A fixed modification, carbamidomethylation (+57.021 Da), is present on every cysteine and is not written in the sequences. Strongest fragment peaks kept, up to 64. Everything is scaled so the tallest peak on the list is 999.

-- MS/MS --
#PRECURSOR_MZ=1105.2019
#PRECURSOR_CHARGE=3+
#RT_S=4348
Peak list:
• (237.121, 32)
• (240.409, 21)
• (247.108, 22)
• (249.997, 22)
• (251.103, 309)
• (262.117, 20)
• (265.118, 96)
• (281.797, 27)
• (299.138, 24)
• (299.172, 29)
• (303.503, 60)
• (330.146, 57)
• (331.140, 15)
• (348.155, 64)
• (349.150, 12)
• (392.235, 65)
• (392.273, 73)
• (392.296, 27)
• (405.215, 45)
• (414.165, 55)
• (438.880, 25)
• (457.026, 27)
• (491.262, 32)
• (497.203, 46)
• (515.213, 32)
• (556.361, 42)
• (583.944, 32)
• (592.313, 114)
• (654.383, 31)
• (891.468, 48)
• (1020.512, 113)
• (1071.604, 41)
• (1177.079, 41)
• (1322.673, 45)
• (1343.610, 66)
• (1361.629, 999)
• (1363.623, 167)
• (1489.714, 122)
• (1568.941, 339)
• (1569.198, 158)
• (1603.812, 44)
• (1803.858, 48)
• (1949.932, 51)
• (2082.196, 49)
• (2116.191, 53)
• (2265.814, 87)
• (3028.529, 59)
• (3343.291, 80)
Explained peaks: [(237.121, "int(YT-28)"), (247.108, "int(YT-18)"), (251.103, "b2"), (262.117, "int(FN)"), (265.118, "int(YT)"), (331.140, "int(FNS-18)"), (349.150, "int(FNS)"), (405.215, "int(SGLF)"), (414.165, "b3"), (491.262, "y4"), (497.203, "b4-18"), (515.213, "b4"), (592.313, "y5"), (891.468, "y8"), (1020.512, "y9"), (1343.610, "y12-18"), (1361.629, "y12"), (1363.623, "b12"), (1489.714, "y13"), (1803.858, "y16")]
Top hit: SYYTTTESGLFIFNSLKPEDEGELTCIAK
Probability: 90%
Lower-ranked matches: n/a
Modified residues: only the fixed ones
Calculated monoisotopic mass: 3312.5748 Da
Error: +2.7 ppm
Matched intensity: 59%
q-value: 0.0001
Protein's organism: Schistosoma mansoni
Observed mass: 3312.584 Da
Stretches of unproven order: S1-Y2, T5-I12, N14-L16, P18-D20, G22-L24, C26-K29

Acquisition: Sample: Schistosoma mansoni. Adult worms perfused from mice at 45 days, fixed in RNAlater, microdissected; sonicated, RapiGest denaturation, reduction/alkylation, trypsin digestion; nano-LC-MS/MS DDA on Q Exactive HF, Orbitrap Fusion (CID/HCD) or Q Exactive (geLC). The sample: material: esophageal fragment; time: adult, 45 days after mouse infection. Protease: trypsin.